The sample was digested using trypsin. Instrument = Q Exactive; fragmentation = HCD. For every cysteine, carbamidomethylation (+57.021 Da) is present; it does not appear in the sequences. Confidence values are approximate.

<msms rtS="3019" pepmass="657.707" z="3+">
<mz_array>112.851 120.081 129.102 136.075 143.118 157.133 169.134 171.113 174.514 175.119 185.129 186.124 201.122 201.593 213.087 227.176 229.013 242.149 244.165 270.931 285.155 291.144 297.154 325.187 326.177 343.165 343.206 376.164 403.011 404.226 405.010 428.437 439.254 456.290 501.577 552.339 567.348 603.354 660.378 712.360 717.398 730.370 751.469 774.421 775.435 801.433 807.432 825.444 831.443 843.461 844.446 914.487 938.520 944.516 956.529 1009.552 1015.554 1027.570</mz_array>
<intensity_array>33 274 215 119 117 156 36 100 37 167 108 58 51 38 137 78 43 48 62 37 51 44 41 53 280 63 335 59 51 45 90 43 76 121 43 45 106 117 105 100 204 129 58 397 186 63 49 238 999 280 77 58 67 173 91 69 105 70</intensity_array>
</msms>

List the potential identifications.
EFKPDLIIAIGGGGFIPAR
Estimated confidence: 0.99

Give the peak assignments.
831.443 (y9), 774.421 (y8), 343.206 (y3), 326.177 (y3-NH3), 843.461 (b7), 120.081 (imm(F)), 825.444 (b7-H2O), 717.398 (y7), 775.435 (y16-NH3^2), 944.516 (y10), 175.119 (y1), 213.087 (internal PD), 730.370 (b6), 456.290 (y4), 603.354 (y5), 143.118 (internal IG-CO), 660.378 (y6), 1015.554 (y11), 171.113 (internal IG), 712.360 (b6-H2O), 956.529 (b8), 227.176 (internal LI), 439.254 (y4-NH3), 1027.570 (b9), 1009.552 (b9-H2O), 938.520 (b8-H2O), 285.155 (internal IGGG), 242.149 (internal AIG)

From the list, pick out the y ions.
y1, y3, y4, y5, y6, y7, y8, y9, y10 and y11.

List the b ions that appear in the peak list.
b6, b7, b8 and b9.

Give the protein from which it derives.
Hypoxanthine phosphoribosyltransferase (DASC09_038970, A0AAV5QPN9, Saccharomycopsis crataegensis), residues 41 to 59.